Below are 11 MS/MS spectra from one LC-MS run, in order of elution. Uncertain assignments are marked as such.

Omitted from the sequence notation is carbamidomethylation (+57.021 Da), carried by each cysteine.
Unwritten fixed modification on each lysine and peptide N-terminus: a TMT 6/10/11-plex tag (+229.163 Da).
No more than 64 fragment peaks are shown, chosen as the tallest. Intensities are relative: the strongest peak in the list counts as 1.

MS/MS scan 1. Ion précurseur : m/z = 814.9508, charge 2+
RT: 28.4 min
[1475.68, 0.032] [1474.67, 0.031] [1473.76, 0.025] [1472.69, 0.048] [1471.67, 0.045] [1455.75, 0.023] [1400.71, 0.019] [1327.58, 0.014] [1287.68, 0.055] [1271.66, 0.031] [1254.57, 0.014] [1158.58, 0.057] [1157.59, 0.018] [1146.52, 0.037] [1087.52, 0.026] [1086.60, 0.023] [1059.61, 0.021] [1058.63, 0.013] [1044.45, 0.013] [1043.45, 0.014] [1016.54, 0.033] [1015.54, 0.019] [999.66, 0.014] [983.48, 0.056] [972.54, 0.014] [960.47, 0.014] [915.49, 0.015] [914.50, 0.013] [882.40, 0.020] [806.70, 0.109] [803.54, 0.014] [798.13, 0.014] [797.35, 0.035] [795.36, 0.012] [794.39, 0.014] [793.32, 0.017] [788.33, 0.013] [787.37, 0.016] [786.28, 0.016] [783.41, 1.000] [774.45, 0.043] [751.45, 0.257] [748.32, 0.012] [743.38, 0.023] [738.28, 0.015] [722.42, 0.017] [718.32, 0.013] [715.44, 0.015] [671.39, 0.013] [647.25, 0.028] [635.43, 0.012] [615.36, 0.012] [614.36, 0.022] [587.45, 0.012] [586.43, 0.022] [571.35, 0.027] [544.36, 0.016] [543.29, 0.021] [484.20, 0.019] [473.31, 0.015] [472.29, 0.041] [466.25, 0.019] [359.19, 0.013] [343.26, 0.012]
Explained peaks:
  1086.60 y9
  472.29 b2
  543.29 b3
  614.36 b4
  586.43 a4
  473.31 b2 M+1
Proposed sequence: LEAATQQNQQLR - very likely, 90%
Monoisotopic mass: 1627.8845 Da | Bond coverage: 3 of 11 | Neutral mass: 1627.887 Da | Order not fixed by the main ion series: L1-E2, T5-R12

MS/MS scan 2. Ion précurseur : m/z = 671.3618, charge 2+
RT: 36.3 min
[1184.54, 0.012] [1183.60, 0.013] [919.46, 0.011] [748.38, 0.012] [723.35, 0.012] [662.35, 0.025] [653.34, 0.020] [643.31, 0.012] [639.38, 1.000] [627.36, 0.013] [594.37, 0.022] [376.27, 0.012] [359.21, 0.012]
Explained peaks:
  376.27 y1
  594.37 y3
  748.38 b4
  662.35 precursor-H2O^2+
Proposed sequence: EM[+15.9949]IESMK - very likely, 90%
Monoisotopic mass: 1340.7086 Da | Bond coverage: 2 of 6 | Neutral mass: 1340.709 Da | Order not fixed by the main ion series: E1-E4, S5-M6

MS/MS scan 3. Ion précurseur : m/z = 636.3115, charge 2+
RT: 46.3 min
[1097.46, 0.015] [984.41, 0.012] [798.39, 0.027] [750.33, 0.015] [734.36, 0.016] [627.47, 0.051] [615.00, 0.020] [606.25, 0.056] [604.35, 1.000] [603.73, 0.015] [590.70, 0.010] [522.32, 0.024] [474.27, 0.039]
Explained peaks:
  522.32 y4
  798.39 y6
  474.27 b2
  750.33 b4
  984.41 b6
  1097.46 b7
  627.47 precursor-H2O^2+
Proposed sequence: EDM[+15.9949]EYALR - very likely, 90%
Monoisotopic mass: 1270.6066 Da | Bond coverage: 4 of 7 | Neutral mass: 1270.608 Da | Order not fixed by the main ion series: E1-D2, M3-E4, Y5-A6

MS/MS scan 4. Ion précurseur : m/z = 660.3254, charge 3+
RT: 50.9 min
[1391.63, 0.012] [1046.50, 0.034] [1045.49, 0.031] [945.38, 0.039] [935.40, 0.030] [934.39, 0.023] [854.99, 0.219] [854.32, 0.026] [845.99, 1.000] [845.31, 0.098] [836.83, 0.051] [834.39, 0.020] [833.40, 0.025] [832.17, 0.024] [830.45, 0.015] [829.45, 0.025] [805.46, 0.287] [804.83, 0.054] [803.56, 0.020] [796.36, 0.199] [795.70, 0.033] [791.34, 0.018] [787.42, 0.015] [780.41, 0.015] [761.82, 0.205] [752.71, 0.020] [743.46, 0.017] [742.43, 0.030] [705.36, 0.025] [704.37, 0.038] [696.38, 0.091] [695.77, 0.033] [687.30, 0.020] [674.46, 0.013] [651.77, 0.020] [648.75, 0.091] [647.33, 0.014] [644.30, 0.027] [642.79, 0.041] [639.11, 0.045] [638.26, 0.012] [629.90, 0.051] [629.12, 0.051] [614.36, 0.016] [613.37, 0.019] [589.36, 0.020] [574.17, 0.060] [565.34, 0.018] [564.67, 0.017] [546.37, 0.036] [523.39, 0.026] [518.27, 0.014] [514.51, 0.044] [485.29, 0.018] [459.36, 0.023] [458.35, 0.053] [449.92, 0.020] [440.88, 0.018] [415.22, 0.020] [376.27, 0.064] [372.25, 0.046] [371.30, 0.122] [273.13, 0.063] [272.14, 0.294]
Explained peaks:
  272.14 y2
  371.30 y3
  458.35 y4
  704.37 y6
  833.40 y7
  934.39 y8
  742.43 b5
  829.45 b6
  761.82 b12^2+
  804.83 b13^2+
  1046.50 y9-NH3
  514.51 b8-H2O^2+
  845.31 b14-H2O^2+
  743.46 b5 M+1
  830.45 b6 M+1
Proposed sequence: LAAQESSETEDMSVPR - very likely, 90%
Monoisotopic mass: 1977.9516 Da | Bond coverage: 8 of 15 | Neutral mass: 1977.954 Da | Order not fixed by the main ion series: L1-E5, S7-E8, D11-M12, P15-R16

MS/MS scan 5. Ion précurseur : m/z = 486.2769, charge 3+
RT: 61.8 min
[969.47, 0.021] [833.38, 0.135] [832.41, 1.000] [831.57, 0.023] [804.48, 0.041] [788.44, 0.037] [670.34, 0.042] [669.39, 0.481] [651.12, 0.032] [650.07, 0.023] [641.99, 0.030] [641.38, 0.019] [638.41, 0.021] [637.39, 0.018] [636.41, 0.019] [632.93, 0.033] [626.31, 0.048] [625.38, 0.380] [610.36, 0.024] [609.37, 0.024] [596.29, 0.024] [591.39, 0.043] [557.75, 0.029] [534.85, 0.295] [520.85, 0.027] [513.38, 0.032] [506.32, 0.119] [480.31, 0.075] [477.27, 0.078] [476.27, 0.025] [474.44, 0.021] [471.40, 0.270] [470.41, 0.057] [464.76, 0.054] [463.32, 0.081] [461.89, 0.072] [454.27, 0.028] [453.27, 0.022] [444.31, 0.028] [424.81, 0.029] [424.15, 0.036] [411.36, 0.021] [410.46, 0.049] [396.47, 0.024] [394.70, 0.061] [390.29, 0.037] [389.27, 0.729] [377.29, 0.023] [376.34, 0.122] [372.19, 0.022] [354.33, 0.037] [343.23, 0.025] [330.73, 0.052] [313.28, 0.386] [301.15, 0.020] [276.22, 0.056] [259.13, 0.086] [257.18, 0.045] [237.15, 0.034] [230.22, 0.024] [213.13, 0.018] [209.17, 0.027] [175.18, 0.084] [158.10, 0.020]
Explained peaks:
  175.18 y1
  276.22 y2
  389.27 y3
  625.38 y5
  313.28 y5^2+
  788.44 y6
  394.70 y6^2+
  557.75 y8^2+
  343.23 b1
  506.32 b2
  669.39 b3
  832.41 b4
  969.47 b5
  534.85 b6^2+
  591.39 b7^2+
  641.99 b8^2+
  259.13 y2-NH3
  471.40 y4-NH3
  641.38 a3
  390.29 y3 M+1
  626.31 y5 M+1
  670.34 b3 M+1
  833.38 b4 M+1
Proposed sequence: IYYYHVITR - near certain, 99%
Monoisotopic mass: 1455.8077 Da | Bond coverage: 8 of 8 | Neutral mass: 1455.809 Da | Order not fixed by the main ion series: none

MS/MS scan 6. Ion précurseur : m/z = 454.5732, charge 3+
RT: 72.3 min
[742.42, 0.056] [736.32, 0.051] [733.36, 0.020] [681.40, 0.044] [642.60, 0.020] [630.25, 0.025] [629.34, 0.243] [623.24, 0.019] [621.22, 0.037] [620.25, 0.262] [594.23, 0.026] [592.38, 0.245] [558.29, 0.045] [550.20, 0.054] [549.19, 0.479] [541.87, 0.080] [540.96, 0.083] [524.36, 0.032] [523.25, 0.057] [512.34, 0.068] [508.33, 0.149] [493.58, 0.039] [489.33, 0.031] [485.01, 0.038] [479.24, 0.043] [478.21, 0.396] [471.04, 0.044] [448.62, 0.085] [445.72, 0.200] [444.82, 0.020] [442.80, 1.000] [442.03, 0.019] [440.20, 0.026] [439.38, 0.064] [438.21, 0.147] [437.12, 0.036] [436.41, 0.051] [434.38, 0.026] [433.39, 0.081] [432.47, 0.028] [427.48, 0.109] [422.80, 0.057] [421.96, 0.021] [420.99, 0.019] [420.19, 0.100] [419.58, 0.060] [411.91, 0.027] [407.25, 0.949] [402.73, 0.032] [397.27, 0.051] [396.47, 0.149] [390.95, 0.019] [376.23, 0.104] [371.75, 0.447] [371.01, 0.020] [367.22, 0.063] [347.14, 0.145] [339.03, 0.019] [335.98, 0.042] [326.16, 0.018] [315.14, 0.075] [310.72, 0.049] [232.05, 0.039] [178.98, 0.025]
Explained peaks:
  742.42 y7
  371.75 y7^2+
  407.25 y8^2+
  442.80 y9^2+
  478.21 b2
  549.19 b3
  620.25 b4
  396.47 b6^2+
  448.62 precursor-H2O^3+
  479.24 b2 M+1
  550.20 b3 M+1
  621.22 b4 M+1
Proposed sequence: TM[+15.9949]AAGDPANLR - toss-up, 55%
Neutral mass: 1360.698 Da

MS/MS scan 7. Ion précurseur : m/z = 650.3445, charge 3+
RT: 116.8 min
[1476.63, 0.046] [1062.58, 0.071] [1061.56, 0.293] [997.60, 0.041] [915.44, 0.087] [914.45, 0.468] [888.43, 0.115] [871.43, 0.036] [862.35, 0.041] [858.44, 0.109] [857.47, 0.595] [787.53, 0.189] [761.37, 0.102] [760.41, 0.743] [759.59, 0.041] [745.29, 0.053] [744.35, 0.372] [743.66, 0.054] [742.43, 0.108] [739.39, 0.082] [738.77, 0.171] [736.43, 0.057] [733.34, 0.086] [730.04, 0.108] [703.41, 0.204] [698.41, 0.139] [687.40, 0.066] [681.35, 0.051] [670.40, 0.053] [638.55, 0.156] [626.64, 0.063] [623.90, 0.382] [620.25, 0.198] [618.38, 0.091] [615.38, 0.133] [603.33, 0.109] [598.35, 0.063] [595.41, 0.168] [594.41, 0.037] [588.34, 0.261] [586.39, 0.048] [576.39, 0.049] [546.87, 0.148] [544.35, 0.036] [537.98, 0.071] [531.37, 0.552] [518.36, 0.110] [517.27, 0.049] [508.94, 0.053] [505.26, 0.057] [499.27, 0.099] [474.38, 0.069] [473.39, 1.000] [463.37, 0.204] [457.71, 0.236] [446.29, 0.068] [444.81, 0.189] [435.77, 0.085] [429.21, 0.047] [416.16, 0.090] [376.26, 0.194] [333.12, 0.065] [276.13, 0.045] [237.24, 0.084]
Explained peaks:
  376.26 y1
  473.39 y2
  237.24 y2^2+
  588.34 y3
  703.41 y4
  760.41 y5
  888.43 y6
  444.81 y6^2+
  518.36 y7^2+
  546.87 y8^2+
  603.33 y9^2+
  544.35 b2
  615.38 b3
  744.35 b4
  857.47 b5
  429.21 b5^2+
  914.45 b6
  457.71 b6^2+
  1061.56 b7
  531.37 b7^2+
  595.41 b8^2+
  623.90 b9^2+
  681.35 b10^2+
  1476.63 b11
  738.77 b11^2+
  742.43 y5-H2O
  871.43 y6-NH3
  435.77 y6-H2O^2+
  594.41 y9-H2O^2+
  598.35 b3-NH3
  586.39 b8-H2O^2+
  730.04 b11-H2O^2+
  787.53 b12^2+ or y12-H2O^2+
  474.38 y2 M+1
  745.29 b4 M+1
  761.37 y5 M+1
  858.44 b5 M+1
  915.44 b6 M+1
  1062.58 b7 M+1
Proposed sequence: QWAEIGFQGDDPK - near certain, 99%
Monoisotopic mass: 1948.0096 Da | Bond coverage: 11 of 12 | Neutral mass: 1948.012 Da | Order not fixed by the main ion series: Q1-W2

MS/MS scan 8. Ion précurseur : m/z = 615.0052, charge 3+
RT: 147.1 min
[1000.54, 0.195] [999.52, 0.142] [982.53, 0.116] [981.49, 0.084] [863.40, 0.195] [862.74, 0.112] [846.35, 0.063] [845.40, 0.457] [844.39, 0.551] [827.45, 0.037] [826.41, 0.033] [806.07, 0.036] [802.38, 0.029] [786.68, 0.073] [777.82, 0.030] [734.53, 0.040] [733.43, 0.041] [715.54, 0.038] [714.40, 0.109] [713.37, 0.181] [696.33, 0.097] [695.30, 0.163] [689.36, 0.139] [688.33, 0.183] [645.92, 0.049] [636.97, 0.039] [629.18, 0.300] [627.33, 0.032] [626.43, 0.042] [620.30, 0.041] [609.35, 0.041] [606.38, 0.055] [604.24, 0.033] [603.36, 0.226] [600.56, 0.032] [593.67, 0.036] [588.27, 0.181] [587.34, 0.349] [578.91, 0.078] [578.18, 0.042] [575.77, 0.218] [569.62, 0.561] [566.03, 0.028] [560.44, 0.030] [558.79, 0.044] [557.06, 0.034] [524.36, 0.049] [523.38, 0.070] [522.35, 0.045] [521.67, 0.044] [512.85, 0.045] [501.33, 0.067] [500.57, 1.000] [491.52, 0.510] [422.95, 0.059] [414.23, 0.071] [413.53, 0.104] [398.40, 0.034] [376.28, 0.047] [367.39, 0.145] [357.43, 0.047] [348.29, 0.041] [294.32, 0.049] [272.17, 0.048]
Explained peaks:
  272.17 y2
  587.34 y5
  688.33 y6
  999.52 y9
  500.57 y9^2+
  626.43 b4
  713.37 b5
  844.39 b6
  629.18 b10^2+
  981.49 y9-H2O
  982.53 y9-NH3
  695.30 b5-H2O
  569.62 b9-H2O^2+
  588.27 y5 M+1
  696.33 b5-H2O M+1
  714.40 b5 M+1
Proposed sequence: VPAESMPTLTPAFPR - very likely, 90%
Monoisotopic mass: 1841.9912 Da | Bond coverage: 6 of 14 | Neutral mass: 1841.994 Da | Order not fixed by the main ion series: V1-E4, P7-L9, P11-F13, P14-R15

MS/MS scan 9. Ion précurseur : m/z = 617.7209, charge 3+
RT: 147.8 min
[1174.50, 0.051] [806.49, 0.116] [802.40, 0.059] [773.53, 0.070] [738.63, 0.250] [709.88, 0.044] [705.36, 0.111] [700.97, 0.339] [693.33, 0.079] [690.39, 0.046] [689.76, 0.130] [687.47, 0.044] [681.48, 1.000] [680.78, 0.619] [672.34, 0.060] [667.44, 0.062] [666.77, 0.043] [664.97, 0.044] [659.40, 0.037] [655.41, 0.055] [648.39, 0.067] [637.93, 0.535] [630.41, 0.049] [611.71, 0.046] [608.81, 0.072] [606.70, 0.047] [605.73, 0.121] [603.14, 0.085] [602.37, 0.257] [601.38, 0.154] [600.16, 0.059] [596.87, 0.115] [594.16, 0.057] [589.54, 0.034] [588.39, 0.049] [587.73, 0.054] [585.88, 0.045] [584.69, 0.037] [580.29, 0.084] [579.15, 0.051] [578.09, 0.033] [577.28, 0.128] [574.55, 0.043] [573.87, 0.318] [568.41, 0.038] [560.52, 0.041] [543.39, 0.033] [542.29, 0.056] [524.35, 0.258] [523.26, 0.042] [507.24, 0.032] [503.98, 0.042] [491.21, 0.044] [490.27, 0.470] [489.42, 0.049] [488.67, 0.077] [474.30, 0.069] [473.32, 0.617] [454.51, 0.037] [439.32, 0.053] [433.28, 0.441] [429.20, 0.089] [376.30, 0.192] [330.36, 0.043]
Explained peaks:
  376.30 y1
  433.28 y2
  490.27 y3
  577.28 y4
  648.39 y5
  705.36 y6
  601.38 y12^2+
  524.35 b9^2+
  573.87 b10^2+
  602.37 b11^2+
  637.93 b12^2+
  681.48 b13^2+
  709.88 b14^2+
  738.63 b15^2+
  630.41 y5-H2O
  429.20 y8-H2O^2+
  700.97 b14-H2O^2+
  491.21 y3 M+1
  578.09 y4 M+1
Proposed sequence: LLPPGAVVAVGASGGK - very likely, 90%
Monoisotopic mass: 1850.1395 Da | Bond coverage: 8 of 15 | Neutral mass: 1850.141 Da | Order not fixed by the main ion series: L1-P4, G5-A9

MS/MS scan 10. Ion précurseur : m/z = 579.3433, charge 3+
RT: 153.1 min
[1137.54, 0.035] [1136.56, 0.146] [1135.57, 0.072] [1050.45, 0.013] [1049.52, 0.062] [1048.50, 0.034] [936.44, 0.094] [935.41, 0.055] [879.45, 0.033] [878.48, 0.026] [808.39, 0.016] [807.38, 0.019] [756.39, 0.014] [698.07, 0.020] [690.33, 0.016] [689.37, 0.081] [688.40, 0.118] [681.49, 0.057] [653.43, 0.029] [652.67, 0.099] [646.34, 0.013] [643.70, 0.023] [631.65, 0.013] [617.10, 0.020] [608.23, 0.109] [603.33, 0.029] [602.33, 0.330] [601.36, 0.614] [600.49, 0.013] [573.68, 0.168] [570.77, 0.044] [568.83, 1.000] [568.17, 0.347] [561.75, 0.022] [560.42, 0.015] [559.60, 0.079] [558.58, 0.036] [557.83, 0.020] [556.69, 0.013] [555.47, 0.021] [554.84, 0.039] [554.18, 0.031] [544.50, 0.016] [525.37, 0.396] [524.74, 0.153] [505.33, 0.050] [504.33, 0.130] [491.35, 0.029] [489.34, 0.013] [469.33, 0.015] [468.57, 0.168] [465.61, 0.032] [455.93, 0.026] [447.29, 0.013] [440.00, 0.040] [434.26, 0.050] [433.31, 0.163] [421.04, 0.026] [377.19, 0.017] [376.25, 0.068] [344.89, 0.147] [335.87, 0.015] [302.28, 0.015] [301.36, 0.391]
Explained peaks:
  376.25 y1
  433.31 y2
  504.33 y3
  601.36 y4
  301.36 y4^2+
  688.40 y5
  344.89 y5^2+
  878.48 b6
  935.41 b7
  468.57 b7^2+
  1048.50 b8
  524.74 b8^2+
  1135.57 b9
  568.17 b9^2+
  652.67 b11^2+
  608.23 b10-H2O^2+ or b10-NH3^2+
  573.68 precursor-H2O^3+
  377.19 y1 M+1
  434.26 y2 M+1
  505.33 y3 M+1
Proposed sequence: GLPFYAGLSPAGK - near certain, 99%
Monoisotopic mass: 1735.0074 Da | Bond coverage: 7 of 12 | Neutral mass: 1735.008 Da | Order not fixed by the main ion series: G1-A6

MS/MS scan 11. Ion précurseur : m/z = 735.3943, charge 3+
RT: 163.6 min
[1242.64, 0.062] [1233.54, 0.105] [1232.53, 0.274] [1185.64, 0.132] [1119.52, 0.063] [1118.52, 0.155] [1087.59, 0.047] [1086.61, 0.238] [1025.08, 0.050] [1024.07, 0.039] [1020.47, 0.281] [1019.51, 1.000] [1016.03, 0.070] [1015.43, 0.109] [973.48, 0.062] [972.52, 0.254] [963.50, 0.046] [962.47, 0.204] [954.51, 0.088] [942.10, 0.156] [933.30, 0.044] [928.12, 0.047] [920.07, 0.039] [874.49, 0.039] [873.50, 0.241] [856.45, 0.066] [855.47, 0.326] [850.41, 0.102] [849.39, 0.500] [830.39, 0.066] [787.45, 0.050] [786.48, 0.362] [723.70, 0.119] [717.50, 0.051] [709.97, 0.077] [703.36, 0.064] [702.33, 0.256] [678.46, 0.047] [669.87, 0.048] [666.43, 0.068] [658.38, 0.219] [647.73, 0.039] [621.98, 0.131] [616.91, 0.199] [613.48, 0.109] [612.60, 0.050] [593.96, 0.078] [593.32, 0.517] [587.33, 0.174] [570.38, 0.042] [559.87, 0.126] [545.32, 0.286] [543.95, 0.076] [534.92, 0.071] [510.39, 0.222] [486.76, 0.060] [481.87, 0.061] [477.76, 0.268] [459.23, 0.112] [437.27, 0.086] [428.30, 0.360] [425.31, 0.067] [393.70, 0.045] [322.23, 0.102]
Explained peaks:
  322.23 y2
  459.23 y3
  587.33 y4
  702.33 y5
  849.39 y6
  425.31 y6^2+
  962.47 y7
  481.87 y7^2+
  1019.51 y8
  510.39 y8^2+
  1118.52 y9
  559.87 y9^2+
  1232.53 y10
  616.91 y10^2+
  666.43 y11^2+
  709.97 y12^2+
  830.39 y14^2+
  545.32 b3
  658.38 b4
  786.48 b5
  873.50 b6
  437.27 b6^2+
  972.52 b7
  1086.61 b8
  543.95 b8^2+
  1185.64 b9
  593.32 b9^2+
  1242.64 b10
  621.98 b10^2+
  678.46 b11^2+
  942.10 b15^2+
  1015.43 b16^2+
  855.47 b6-H2O
  954.51 b7-H2O
  534.92 b8-H2O^2+
  703.36 y5 M+1
  787.45 b5 M+1
  850.41 y6 M+1
  874.49 b6 M+1
  963.50 y7 M+1
  973.48 b7 M+1
  1020.47 y8 M+1
  1087.59 b8 M+1
  1119.52 y9 M+1
  1233.54 y10 M+1
Proposed sequence: LSDLQSVNVGLFDQHFR - near certain, 99%
Monoisotopic mass: 2203.1589 Da | Bond coverage: 14 of 16 | Neutral mass: 2203.161 Da | Order not fixed by the main ion series: L1-D3

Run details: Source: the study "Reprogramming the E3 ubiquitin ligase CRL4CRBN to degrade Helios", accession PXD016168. The sample analysed here came from Homo sapiens. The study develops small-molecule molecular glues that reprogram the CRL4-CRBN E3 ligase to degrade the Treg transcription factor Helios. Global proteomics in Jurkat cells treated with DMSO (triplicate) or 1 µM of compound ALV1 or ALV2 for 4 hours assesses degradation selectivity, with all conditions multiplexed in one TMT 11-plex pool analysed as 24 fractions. Sample conditions: run type: fraction series; strain: Jurkat; material: cells; health: T-cell acute lymphoblastic leukemia cell line; time: 4 hours; tmt channels: vehicle (DMSO) x3, ALV1 1 µM, ALV2 1 µM; fraction: 4. Enzymatic digestion was performed using trypsin. The instrument in this experiment was Orbitrap Fusion Lumos; ions were fragmented by CID. Fragment m/z values are accurate only to about 0.5.